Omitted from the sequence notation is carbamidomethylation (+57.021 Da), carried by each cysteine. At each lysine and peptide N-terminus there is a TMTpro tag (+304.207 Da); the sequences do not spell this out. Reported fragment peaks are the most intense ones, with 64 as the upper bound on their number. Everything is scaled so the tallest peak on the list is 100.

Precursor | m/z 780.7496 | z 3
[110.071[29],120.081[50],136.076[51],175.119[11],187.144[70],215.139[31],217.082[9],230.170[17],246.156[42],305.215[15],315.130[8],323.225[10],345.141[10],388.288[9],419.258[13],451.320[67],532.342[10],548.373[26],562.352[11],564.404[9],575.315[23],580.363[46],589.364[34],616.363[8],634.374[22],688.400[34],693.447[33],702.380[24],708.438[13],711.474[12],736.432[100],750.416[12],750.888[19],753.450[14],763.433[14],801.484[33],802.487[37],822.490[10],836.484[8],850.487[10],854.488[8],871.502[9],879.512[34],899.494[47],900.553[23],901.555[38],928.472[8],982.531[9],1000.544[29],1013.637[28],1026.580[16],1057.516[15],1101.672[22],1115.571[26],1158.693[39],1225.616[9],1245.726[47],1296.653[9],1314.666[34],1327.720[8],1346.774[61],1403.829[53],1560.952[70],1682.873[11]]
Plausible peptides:
1. NLGFYTDQAFGELEK	near certain
Mods: only the fixed ones
Molecular formula: C95[13C]14H164N20[15N]4O32
Calculated monoisotopic mass: 2339.2295 Da
Matched intensity: 42%
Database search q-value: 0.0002
Source protein: HECT and RLD domain containing E3 ubiquitin protein ligase family member 1 (Herc1, A0A0G2JTT6)
Protein positions: 951-965
Taxon: Rattus norvegicus
Observed mass: 2339.227 Da
Residues the ladder does not order: Q8-A9
Peak labels:
[110.071[29] = unknown,120.081[50] = Imm-F,136.076[51] = Imm-Y,175.119[11] = unknown,187.144[70] = unknown,215.139[31] = unknown,217.082[9] = unknown,230.170[17] = unknown,246.156[42] = unknown,305.215[15] = tag ion,315.130[8] = internal DQA,323.225[10] = unknown,345.141[10] = internal TDQ,388.288[9] = unknown,419.258[13] = b1,451.320[67] = y1,532.342[10] = b2,548.373[26] = unknown,562.352[11] = y2-H2O,564.404[9] = unknown,575.315[23] = unknown,580.363[46] = y2,589.364[34] = b3,616.363[8] = unknown,634.374[22] = unknown,688.400[34] = unknown,693.447[33] = y3,702.380[24] = unknown,708.438[13] = a4,711.474[12] = unknown,736.432[100] = b4,750.416[12] = unknown,750.888[19] = unknown,753.450[14] = unknown,763.433[14] = unknown,801.484[33] = unknown,802.487[37] = unknown,822.490[10] = y4,836.484[8] = unknown,850.487[10] = unknown,854.488[8] = unknown,871.502[9] = a5,879.512[34] = y5,899.494[47] = b5,900.553[23] = unknown,901.555[38] = unknown,928.472[8] = unknown,982.531[9] = b6-H2O,1000.544[29] = b6,1013.637[28] = unknown,1026.580[16] = y6,1057.516[15] = unknown,1101.672[22] = unknown,1115.571[26] = b7,1158.693[39] = unknown,1225.616[9] = b8-H2O,1245.726[47] = unknown,1296.653[9] = b9-H2O,1314.666[34] = b9,1327.720[8] = unknown,1346.774[61] = unknown,1403.829[53] = unknown,1560.952[70] = unknown,1682.873[11] = unknown]

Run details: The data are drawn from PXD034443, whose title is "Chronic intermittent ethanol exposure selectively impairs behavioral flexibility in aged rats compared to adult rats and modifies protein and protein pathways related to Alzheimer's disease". Sample origin: Rattus norvegicus. The sample: material: hippocampus; time: young adult (8 weeks old at start); tmt mix: ethanol gavage and water gavage rats; fraction: 3. Digestion enzyme: trypsin. Instrument: Q Exactive HF.